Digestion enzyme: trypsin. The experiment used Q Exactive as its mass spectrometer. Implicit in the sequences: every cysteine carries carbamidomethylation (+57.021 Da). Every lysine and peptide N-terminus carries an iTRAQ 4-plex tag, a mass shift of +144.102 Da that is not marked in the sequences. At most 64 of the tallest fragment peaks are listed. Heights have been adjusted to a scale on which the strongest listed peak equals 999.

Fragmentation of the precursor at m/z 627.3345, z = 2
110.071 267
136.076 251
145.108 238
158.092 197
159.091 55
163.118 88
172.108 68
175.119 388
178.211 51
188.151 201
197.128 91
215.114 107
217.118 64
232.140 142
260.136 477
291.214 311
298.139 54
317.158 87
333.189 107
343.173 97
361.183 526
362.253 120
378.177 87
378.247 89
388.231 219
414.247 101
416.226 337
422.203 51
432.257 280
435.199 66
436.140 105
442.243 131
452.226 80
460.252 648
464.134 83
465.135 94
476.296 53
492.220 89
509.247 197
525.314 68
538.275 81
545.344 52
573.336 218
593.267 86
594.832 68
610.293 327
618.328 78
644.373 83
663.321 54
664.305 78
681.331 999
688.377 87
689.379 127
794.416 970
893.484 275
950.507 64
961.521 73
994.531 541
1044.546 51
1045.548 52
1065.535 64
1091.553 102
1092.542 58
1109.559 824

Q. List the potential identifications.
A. N(deam)TVIATGGYGR, probability 0.99

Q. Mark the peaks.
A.
175.12 y1
232.14 y2
452.23 y4
509.25 y5
610.29 y6
681.33 y7
794.42 y8
893.48 y9
994.53 y10
260.14 b1
361.18 b2
460.25 b3
573.34 b4
644.37 b5
158.09 y1-NH3
215.11 y2-NH3
378.18 y3-NH3
435.20 y4-NH3
492.22 y5-NH3
593.27 y6-NH3
663.32 y7-H2O
664.31 y7-NH3
343.17 b2-H2O
442.24 b3-H2O
333.19 a2
432.26 a3
545.34 a4
618.33 parent-H2O(2+)
136.08 imm(Y)
145.11 tag ion

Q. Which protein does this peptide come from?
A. Succinate dehydrogenase [ubiquinone] flavoprotein subunit, mitochondrial (Sdha, Q8K2B3), residues 251 to 261.

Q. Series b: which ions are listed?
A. b1, b2, b3, b4 and b5.

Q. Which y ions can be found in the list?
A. y1, y2, y4, y5, y6, y7, y8, y9 and y10.